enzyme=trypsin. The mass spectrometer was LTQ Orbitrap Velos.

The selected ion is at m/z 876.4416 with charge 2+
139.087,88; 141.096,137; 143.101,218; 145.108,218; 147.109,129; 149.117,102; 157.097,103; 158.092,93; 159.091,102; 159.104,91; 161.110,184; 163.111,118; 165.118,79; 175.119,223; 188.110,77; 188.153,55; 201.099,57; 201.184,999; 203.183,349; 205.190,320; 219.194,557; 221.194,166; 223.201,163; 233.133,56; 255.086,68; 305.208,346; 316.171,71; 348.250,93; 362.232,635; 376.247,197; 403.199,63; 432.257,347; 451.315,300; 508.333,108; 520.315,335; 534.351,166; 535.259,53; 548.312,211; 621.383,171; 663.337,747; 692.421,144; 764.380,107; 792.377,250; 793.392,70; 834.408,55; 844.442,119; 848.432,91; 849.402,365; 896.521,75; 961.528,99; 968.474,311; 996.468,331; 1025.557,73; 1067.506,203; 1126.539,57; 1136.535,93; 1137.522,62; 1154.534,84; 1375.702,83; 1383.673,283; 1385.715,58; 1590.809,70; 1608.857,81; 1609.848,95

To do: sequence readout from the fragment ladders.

Precursor neutral mass is 1750.869 Da (m/z 876.4416, charge state 2+).

b series (read from the N-terminus; start 1.007, a proton):
b1 362.232: +361.225 = G with the terminal +304.21
b2 548.312: +186.080 = W
b3 663.337: +115.025 = D
b4 792.377: +129.040 = E
b5 849.402: +57.025 = G
b6 996.468: +147.066 = F
b7 1067.506: +71.038 = A
b8 1154.534: +87.028 = S
From: last b ion; to: whole peptide (MH+ - H2O); difference: 579.33 = maybe K(+304.21) + M(+15.99); order not shown

Reading, N- to C-terminus: [iTRAQ8plex]-GWDEGFAS<579.33> (unresolved stretches are given as masses).

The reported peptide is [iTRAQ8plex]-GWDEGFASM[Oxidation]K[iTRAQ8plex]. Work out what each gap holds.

M[Oxidation]K[iTRAQ8plex] accounts for the 579.33 gap (calc. 579.336).
Peptide mass: 1750.881 Da (calculated).

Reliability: 0.99
Interpreted peaks:
y1 451.315
b1 362.232
b2 548.312
b3 663.337
b4 792.377
b5 849.402
b6 996.468
b7 1067.506
b8 1154.534
y2-CH4SO 534.351
y3-CH4SO 621.383
y4-CH4SO 692.421
y7-CH4SO 1025.557
b8-H2O 1136.535
a2 520.315
a4 764.380
a6 968.474
a8 1126.539
p-CH4SO++ 844.442
immonium W 159.091